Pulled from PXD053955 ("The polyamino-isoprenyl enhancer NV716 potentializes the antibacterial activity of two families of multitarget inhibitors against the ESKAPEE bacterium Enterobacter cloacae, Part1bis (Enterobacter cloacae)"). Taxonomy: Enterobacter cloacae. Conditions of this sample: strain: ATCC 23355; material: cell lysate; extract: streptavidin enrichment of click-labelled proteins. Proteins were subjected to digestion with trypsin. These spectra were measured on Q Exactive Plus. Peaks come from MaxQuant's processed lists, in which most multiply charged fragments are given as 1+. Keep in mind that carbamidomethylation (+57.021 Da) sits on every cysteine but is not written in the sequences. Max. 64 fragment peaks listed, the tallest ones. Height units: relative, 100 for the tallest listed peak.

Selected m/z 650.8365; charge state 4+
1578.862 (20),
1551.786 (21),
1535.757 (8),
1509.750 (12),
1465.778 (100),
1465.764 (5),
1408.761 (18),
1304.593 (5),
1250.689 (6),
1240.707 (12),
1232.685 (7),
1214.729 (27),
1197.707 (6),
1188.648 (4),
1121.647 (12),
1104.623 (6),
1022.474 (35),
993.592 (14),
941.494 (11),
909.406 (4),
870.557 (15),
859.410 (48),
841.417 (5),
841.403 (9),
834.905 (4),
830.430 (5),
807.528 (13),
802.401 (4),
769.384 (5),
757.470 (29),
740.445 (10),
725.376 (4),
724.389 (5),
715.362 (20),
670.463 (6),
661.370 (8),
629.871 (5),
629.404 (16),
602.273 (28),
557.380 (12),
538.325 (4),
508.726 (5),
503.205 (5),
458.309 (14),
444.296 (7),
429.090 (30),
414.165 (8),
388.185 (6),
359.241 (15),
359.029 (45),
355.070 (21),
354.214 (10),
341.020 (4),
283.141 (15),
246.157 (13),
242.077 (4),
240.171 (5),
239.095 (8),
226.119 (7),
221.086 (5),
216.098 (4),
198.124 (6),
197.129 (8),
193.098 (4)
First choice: RCDAVLSGYLGSAEQGEHILGIVR
Posterior probability: 0.99
PTMs: only the fixed ones; Formula: C111H182N34O36S; Monoisotopic mass: 2599.3177 Da; Explained intensity: 46%; Bonds covered: 16 of 23; Residues whose order the peaks leave open: R1-A4, G16-E17, G21-R24
Peak labels: 216.10 int(GSA); 444.30 y4; 503.21 b4; 557.38 y5; 602.27 b5; 661.37 y12^2; 670.46 y6; 715.36 b6; 724.39 y14-H2O^2; 802.40 b7; 807.53 y7; 841.40 b8-H2O; 859.41 b8; 993.59 y9; 1022.47 b9; 1104.62 y10-NH3; 1121.65 y10; 1232.69 y11-H2O; 1250.69 y11; 1408.76 y13; 1465.78 y14; 1578.86 y15